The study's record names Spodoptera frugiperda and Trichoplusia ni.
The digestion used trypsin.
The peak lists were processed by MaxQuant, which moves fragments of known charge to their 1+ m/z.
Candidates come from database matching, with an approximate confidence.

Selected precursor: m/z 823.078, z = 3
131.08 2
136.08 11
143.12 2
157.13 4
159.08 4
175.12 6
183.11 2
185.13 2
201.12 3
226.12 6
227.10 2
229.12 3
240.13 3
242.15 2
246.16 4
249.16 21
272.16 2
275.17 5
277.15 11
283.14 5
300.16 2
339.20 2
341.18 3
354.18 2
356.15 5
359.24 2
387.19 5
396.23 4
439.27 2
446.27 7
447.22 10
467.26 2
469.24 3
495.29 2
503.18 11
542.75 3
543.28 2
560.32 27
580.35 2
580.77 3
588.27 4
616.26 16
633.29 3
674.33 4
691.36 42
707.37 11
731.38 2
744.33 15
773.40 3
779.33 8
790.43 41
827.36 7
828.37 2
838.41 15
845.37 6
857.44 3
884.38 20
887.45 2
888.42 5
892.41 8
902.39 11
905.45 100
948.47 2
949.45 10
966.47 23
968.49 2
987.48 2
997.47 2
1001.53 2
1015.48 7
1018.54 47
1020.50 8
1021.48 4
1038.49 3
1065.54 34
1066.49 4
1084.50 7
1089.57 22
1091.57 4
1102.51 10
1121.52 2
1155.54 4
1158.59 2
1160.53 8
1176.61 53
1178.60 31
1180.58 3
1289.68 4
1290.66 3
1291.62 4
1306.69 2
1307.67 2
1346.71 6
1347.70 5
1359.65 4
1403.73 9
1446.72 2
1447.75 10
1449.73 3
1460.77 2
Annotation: y1 +R at 175.12 | y2 +A at 246.16 | y3 +I at 359.24 | y4 +S at 446.27 | y5 +N at 560.32 | y6 +M at 691.36 | y7 +V at 790.43 | y8 +D at 905.45 | y9 +I at 1018.54 | y10 +A at 1089.57 | y11 +S at 1176.61 | y12 +I at 1289.68 | y13 +G at 1346.71 | y14 +T at 1447.75 | b2 +IY at 277.15 | b6 at 779.33 | b7 +I at 892.41 | b9 +QT at 1121.52 | b11 +GI at 1291.62 | y6-NH3 at 674.33 | y7-NH3 at 773.40 | y8-NH3 at 888.42 | y11-H2O at 1158.59 | b10-H2O at 1160.53 | a2 at 249.16 | int. TG-CO at 131.08 | int. AI-CO at 157.13 | int. TG at 159.08 | int. IS-H2O at 183.11 | int. AI at 185.13 | int. IS at 201.12 | int. PE at 227.10 | int. ID at 229.12 | int. IQ at 242.15 | int. TGI at 272.16 | int. AID at 300.16 | int. PEE at 356.15 | int. SAID at 387.19 | int. PEEM[Oxidation] at 503.18 | int. PEEM[Oxidation]I at 616.26 | int. PEEM[Oxidation]IQ at 744.33 | Y immonium at 136.08
Assignment: IYPEEM[Oxidation]IQTGISAIDVMNSIAR
ID confidence: 0.99
PTMs: oxidation on M6
Calculated mass: 2466.2134 Da
Intensity explained: 61%
Bond coverage: 17 of 21
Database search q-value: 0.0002